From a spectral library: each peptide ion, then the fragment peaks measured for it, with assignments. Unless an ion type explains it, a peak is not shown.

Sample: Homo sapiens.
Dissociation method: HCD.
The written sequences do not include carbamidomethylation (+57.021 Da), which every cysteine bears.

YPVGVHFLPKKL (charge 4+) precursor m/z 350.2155
BEGIN PEAKS
110.07=22 imm. H
120.08=23 imm. F
136.08=100 imm. Y
169.14=19 internal-PV-CO
197.13=4 internal-PV
226.16=21 internal-PK
242.19=3 y2-H2O
254.15=7 internal-PVG
257.14=3 internal-HF-CO
260.20=10 y2
285.14=4 internal-HF
294.16=9 internal-GVH
339.24=10 internal-LPK
353.22=5 internal-PVGV
388.30=3 y3
393.23=4 internal-VGVH
398.22=4 internal-HFL
441.23=5 internal-GVHF
441.79=3 y7 2+
485.35=30 y4
490.28=18 internal-PVGVH
519.83=3 y9 2+
598.44=6 y5
637.36=8 internal-PVGVHF
745.50=9 y6
END PEAKS
Assignment confidence: 99%